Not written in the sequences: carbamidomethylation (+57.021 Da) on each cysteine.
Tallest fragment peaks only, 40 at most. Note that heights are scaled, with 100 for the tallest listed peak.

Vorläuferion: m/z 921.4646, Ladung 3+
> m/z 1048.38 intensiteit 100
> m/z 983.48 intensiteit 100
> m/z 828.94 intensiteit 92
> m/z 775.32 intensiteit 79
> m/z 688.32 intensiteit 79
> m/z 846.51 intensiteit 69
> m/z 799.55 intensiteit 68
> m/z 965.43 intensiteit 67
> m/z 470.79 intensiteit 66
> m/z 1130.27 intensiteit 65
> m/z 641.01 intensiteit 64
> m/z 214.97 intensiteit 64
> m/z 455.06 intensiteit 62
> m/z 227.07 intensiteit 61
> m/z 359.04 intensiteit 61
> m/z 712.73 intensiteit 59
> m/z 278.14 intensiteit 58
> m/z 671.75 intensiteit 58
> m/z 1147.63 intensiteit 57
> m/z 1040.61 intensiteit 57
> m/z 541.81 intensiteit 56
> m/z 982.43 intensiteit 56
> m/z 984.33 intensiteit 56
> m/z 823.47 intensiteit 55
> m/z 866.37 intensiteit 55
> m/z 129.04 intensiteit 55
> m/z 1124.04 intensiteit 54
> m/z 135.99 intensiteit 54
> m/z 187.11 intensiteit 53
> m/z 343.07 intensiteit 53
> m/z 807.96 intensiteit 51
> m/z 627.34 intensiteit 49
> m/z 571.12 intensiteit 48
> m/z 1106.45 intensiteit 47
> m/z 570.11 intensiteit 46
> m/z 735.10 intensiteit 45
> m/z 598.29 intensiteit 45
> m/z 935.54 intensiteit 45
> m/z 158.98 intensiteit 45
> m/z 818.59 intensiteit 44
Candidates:
  GSSVATLADIAESSAAAIVDSASGSGNVVR (60%)
Peak assignments: 1048.38 (y11), 775.32 (y8), 688.32 (y7), 846.51 (y9), 799.55 (b18-H2O 2+), 1147.63 (y12)

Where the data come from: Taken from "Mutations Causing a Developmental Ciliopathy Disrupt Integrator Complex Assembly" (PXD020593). Species listed for the study: Drosophila melanogaster and Homo sapiens. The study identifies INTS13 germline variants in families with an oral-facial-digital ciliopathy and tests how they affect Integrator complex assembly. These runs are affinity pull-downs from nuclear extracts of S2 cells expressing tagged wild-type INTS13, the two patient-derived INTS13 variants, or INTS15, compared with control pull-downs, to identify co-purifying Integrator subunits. The sample was digested using trypsin. MS used: Orbitrap Fusion. Fragments were measured at unit resolution, so match them within 0.5 m/z.